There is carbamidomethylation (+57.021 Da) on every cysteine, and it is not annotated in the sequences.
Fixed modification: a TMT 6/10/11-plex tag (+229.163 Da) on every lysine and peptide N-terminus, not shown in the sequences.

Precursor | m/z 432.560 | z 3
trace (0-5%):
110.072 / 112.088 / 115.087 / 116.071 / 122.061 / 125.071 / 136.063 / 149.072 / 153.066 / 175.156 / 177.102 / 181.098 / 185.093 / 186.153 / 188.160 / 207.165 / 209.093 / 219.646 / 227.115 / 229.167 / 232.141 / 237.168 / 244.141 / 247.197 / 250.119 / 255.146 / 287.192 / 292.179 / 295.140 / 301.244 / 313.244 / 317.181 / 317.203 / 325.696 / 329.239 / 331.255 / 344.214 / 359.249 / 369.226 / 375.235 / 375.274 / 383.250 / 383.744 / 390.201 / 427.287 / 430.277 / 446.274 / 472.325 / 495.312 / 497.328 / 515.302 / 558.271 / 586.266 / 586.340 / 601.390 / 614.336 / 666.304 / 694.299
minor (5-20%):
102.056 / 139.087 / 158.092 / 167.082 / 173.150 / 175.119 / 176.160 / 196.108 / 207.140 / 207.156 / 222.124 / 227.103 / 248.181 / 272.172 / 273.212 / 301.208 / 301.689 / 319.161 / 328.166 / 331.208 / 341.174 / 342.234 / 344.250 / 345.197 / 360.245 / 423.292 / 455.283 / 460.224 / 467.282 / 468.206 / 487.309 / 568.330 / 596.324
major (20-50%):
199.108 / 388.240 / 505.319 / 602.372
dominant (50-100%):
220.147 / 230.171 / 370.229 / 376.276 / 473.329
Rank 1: AS(ph)PEPEK (prob. 99%)
Mods: phosphorylation on S2; Calculated monoisotopic mass: 1294.6576 Da; Cleavages seen: 5 of 6; Protein match: MYND-type zinc finger-containing chromatin reader ZMYND8 (ZMYND8, Q9ULU4); Protein's organism: Homo sapiens; Neutral mass: 1294.658 Da; Order taken from the database: P3-E4
Fragment assignments:
y1	376.276
y2	505.319
y3	602.372
y3²⁺	301.689
b1	301.208
b2	468.206
b4	694.299
y1-NH3	359.249
y2-H2O	487.309
b2-H3PO4	370.229
b3-H3PO4	467.282
b4-H3PO4	596.324
a1	273.212
a4	666.304
immonium E	102.056
tag ion	230.171

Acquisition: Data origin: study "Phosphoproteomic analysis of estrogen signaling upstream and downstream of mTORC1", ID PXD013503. This sample is of Homo sapiens origin. The sample: strain: MCF-7; material: cells; mixed conditions: estrogen; estrogen plus rapamycin. Measurements were performed with Q Exactive as the instrument.